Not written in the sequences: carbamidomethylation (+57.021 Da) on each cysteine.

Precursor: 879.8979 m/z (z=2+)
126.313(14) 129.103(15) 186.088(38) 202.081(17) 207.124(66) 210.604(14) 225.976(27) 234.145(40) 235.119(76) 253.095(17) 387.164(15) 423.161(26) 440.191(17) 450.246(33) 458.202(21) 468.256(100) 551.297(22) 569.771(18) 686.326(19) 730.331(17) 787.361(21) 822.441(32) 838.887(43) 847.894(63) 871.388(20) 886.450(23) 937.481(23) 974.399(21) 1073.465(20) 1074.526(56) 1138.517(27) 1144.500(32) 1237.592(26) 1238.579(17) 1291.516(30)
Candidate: NANSAYHDTVAM(ox)PHSK (prob. 99%)
Molecular formula: C73H111N23O26S; Theoretical neutral mass: 1757.7791 Da; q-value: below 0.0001; Observed mass: 1757.781 Da; Order not fixed by the main ion series: N1-A2, H7-D8, P13-H14, S15-K16
Peak assignments: y2 +SK = 234.145, y4 +PH = 468.256, y6 +AM(ox) = 686.326, y8 +TV = 886.450, y10 +HD = 1138.517, y10++ = 569.771, y13++ +SAY = 730.331, y14++ +N = 787.361, b2 +NA = 186.088, b4 +NS = 387.164, b5 +A = 458.202, b9 = 974.399, b10 +V = 1073.465, b11 +A = 1144.500, b12 +M(ox) = 1291.516, y1-H2O = 129.103, y4-H2O = 450.246, y5-CH4SO = 551.297, y11-CH4SO = 1237.592, b5-H2O = 440.191, precursor-CH4SO++ = 847.894, precursor-NH3++ = 871.388, NS internal = 202.081, PH-CO internal = 207.124, PH internal = 235.119, HD internal = 253.095

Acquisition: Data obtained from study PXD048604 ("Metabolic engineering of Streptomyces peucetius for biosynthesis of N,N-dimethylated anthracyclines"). Sample: Streptomyces peucetius subsp. caesius. Protease: trypsin. Instrument = Q Exactive HF; fragmentation = HCD.